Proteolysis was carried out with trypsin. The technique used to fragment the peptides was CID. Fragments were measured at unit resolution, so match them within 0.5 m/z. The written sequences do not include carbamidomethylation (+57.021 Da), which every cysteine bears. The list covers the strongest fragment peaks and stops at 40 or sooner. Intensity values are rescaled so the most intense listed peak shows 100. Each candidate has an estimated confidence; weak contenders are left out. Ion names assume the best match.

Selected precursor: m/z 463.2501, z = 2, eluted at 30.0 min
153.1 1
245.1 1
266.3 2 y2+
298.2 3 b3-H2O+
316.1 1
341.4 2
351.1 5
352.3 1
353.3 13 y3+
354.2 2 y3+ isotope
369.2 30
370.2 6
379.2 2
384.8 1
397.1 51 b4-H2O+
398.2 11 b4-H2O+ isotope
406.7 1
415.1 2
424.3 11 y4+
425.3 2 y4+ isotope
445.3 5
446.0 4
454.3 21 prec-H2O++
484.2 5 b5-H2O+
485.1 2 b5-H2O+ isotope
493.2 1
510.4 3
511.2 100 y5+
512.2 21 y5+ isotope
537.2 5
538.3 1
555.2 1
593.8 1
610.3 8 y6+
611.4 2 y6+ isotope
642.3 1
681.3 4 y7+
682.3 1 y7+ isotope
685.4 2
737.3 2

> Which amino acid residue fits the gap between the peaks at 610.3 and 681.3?
A residue mass of 71.0, that of alanine (A), matches the observed gap of 71.0.

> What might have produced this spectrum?
EDAVSASLK(+6) (0.99)

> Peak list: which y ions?
y2, y3, y4, y5, y6 and y7.

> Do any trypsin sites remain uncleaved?
The peptide contains none.